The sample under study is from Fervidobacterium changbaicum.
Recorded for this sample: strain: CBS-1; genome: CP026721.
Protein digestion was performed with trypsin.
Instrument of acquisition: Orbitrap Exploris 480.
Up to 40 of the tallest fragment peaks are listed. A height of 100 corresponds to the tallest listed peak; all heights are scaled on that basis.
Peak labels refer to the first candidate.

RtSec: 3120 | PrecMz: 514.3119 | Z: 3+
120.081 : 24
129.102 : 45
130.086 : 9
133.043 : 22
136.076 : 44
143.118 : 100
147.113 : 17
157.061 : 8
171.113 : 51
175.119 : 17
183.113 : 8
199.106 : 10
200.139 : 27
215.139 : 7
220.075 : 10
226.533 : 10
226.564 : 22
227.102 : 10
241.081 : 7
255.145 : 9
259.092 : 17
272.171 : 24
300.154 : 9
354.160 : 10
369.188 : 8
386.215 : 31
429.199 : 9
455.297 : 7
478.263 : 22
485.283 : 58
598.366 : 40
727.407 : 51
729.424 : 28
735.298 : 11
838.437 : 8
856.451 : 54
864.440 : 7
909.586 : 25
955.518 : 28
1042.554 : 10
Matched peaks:
  120.08 Imm-F
  129.10 y1-H2O
  130.09 y1-NH3
  147.11 y1
  200.14 a2
  455.30 y8++
  909.59 y8
First choice: NLFEKPVTIRVPK (prob. 60%)
Neutral mass: 1539.914 Da
Another precursor seems to contribute: GLEEIVNPR (2+, m/z 513.78): b2 171.11, y1 175.12, y2 272.17, b3 300.15, y3 386.22, b4 429.20, y4 485.28, y5 598.37, y6 727.41, y7 856.45